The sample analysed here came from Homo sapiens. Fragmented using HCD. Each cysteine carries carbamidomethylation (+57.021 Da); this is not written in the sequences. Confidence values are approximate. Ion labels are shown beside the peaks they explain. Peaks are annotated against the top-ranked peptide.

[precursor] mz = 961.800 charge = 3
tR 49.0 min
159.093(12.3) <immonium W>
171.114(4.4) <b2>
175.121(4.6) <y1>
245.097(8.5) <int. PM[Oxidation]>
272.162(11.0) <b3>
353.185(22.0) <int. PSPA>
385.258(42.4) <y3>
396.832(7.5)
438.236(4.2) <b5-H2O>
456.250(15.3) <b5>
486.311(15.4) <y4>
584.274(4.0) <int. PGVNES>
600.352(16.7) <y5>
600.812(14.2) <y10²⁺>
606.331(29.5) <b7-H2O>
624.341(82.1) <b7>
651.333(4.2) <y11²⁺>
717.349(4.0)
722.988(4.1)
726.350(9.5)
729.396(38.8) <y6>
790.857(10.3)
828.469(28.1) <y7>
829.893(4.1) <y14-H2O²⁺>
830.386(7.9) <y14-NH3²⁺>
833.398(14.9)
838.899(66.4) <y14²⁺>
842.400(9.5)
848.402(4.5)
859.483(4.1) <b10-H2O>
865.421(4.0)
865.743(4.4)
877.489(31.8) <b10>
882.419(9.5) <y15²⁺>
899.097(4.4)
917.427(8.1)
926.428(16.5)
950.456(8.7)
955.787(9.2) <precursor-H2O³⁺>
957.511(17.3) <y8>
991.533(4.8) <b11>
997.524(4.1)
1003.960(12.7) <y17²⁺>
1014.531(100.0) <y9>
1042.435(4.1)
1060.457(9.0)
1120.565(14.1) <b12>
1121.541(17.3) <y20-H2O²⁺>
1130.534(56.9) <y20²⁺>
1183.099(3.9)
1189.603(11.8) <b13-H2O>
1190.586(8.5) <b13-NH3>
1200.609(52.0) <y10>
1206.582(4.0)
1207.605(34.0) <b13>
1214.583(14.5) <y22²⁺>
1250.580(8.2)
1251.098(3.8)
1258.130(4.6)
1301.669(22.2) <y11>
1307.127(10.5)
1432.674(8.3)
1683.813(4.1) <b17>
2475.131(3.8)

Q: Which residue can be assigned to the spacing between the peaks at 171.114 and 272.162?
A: Observed 101.048, residue mass 101.048, matched to threonine (T).

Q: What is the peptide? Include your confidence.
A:
1. VATPSPAPGVNESPM[Oxidation]MTWGEVENTPLR	fairly high
2. VATPSPAPGVNESPMM[Oxidation]TWGEVENTPLR	very low
The peaks do not settle the modification site.

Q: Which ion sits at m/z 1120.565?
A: m/z 1120.565, ion b12, the first 12 residues (VATPSPAPGVNE), charge 1+.

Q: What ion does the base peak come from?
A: m/z 1014.531 is assigned as y9, that is, the last 9 residues (GEVENTPLR), charge 1+.

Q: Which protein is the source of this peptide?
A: Splicing factor ESS-2 homolog (ESS2, Q96DF8), residues 301 to 327.

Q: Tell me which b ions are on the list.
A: b2, b3, b5, b7, b10, b11, b12, b13 and b17.